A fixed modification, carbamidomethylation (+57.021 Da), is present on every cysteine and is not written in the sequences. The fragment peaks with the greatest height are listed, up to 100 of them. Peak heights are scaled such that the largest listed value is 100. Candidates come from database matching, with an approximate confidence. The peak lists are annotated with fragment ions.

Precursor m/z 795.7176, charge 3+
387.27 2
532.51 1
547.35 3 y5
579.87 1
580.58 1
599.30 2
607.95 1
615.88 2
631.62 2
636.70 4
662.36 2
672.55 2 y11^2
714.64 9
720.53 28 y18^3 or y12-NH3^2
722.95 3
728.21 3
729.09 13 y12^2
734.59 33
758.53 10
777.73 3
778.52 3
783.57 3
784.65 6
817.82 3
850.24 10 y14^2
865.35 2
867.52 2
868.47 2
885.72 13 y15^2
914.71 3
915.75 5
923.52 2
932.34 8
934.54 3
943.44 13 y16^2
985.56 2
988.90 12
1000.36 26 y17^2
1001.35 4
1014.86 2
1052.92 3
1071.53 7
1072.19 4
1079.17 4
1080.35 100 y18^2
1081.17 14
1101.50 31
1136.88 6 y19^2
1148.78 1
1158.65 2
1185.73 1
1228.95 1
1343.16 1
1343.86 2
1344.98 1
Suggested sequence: IICNDAIELNEYFKDGEVSR
Probability: 0.99
Also possible: none in contention
Modifications: only the fixed ones | Molecular formula: C103H161N27O36S | Theoretical neutral mass: 2384.1318 Da | Intensity explained: 50% | Bonds covered: 9 of 19 | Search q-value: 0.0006 | From protein: tRNA (guanine-N(7)-)-methyltransferase (trmB, A6QHT1) | Residues: 91-110 | Order not fixed by the main ion series: I7-E8, N10-D15, G16-R20

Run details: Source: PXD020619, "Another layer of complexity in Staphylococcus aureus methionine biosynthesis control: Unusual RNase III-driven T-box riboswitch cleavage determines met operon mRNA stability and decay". Sampled organism(s): Staphylococcus aureus subsp. aureus str. Newman. Recorded for this sample: strain: Newman; material: cells; medium: chemically defined medium without methionine; treatment: methionine addition after methionine deprivation; dose: 10 mM methionine. Digestion of the proteins employed trypsin. Fragment masses are of low resolution, good to about 0.5 m/z.